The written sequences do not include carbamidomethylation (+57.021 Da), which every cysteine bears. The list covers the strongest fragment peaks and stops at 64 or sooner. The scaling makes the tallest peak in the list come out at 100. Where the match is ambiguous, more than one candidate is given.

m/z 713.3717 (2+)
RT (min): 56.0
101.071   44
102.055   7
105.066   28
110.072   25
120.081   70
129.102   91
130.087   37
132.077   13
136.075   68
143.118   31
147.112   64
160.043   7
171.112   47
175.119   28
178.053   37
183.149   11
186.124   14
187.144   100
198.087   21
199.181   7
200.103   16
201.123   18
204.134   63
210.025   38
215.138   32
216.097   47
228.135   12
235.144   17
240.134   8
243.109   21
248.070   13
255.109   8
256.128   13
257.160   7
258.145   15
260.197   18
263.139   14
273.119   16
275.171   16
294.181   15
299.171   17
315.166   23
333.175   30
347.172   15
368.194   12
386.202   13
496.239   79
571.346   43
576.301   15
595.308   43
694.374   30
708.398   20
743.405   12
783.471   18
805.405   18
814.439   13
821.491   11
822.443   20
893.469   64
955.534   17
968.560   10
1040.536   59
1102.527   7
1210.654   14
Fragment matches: [(147.112, "y1"), (204.134, "y2"), (333.175, "y3"), (496.239, "y4"), (595.308, "y5"), (694.374, "y6"), (893.469, "y8"), (1040.536, "y9"), (171.112, "b2"), (258.145, "b3"), (386.202, "b4"), (129.102, "y1-H2O"), (130.087, "y1-NH3"), (186.124, "y2-H2O"), (315.166, "y3-H2O"), (805.405, "y7-NH3"), (240.134, "b3-H2O"), (368.194, "b4-H2O"), (143.118, "a2"), (198.087, "int(SQ-H2O)"), (200.103, "int(AQ)"), (216.097, "int(SQ)"), (228.135, "int(QV)"), (235.144, "int(VY-CO)"), (255.109, "int(GSQ-H2O)"), (263.139, "int(VY)"), (273.119, "int(GSQ)"), (299.171, "int(AQV)"), (347.172, "int(QFA)"), (101.071, "imm Q"), (102.055, "imm E"), (120.081, "imm F"), (136.075, "imm Y")]
Sequence: LGSQFAQVVYEGK
Posterior probability: 99%
Calculated monoisotopic mass: 1424.7300 Da | Intensity explained: 63% | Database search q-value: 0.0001 | Precursor neutral mass: 1424.729 Da | Order not fixed by the main ion series: L1-G2, A6-Q7

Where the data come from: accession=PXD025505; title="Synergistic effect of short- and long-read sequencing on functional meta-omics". Sample details: organism: human gut metagenome; material: feces; clinical group: healthy; extract: protein fraction from sequential DNA/RNA/protein extraction, in-gel tryptic digest. The protease here was trypsin. The spectra were recorded on Q Exactive HF.